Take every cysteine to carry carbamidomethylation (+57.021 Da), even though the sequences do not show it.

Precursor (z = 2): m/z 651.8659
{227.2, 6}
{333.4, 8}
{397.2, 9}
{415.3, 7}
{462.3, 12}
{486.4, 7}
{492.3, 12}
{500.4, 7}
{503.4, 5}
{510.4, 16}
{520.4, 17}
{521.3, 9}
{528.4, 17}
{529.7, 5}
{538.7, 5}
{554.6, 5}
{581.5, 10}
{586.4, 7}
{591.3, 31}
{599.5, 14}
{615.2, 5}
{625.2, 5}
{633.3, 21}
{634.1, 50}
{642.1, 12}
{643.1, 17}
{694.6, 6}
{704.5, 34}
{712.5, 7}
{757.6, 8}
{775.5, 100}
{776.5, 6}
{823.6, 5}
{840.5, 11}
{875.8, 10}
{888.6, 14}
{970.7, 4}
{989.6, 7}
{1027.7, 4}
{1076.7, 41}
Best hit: LISTIAIEEGTR
Probability correct: 0.99
Lower-ranked matches: none close
Theoretical neutral mass: 1301.7191 Da
Precursor mass error: -1.4 ppm
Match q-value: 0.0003
From protein: Elongation factor Tu (tuf, P33166)
Cleavage: one end was not made by the enzyme
Ions assigned:
{227.2, 6} "b(2)"
{333.4, 8} "y(3)"
{397.2, 9} "b(4)-H2O"
{415.3, 7} "b(4)"
{462.3, 12} "y(4)"
{486.4, 7} "?"
{492.3, 12} "?"
{500.4, 7} "a(5)"
{503.4, 5} "?"
{510.4, 16} "b(5)-H2O"
{520.4, 17} "?"
{521.3, 9} "?"
{528.4, 17} "b(5)"
{529.7, 5} "?"
{538.7, 5} "?"
{554.6, 5} "?"
{581.5, 10} "b(6)-H2O"
{586.4, 7} "?"
{591.3, 31} "y(5)"
{599.5, 14} "b(6)"
{615.2, 5} "?"
{625.2, 5} "?"
{633.3, 21} "?"
{634.1, 50} "?"
{642.1, 12} "?"
{643.1, 17} "precursor-H2O^2+"
{694.6, 6} "b(7)-H2O"
{704.5, 34} "y(6)"
{712.5, 7} "b(7)"
{757.6, 8} "y(7)-H2O"
{775.5, 100} "y(7)"
{776.5, 6} "y(7) isotope"
{823.6, 5} "b(8)-H2O"
{840.5, 11} "?"
{875.8, 10} "?"
{888.6, 14} "y(8)"
{970.7, 4} "b(9)"
{989.6, 7} "y(9)"
{1027.7, 4} "b(10)"
{1076.7, 41} "y(10)"

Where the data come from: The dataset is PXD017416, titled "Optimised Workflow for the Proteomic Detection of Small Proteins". organism=Bacillus subtilis subsp. subtilis str. 168. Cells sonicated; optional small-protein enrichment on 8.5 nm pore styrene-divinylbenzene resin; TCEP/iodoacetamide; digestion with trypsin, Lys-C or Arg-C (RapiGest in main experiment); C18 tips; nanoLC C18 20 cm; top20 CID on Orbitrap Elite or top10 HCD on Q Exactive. Conditions of this sample: strain: 168 trp+; material: cells (intracellular proteins); extract: Arg-C digest; method: LTQ Orbitrap Elite, CID. The proteins had been digested by trypsin. Ion dissociation was performed by CID. Fragment tolerance: 0.5 m/z.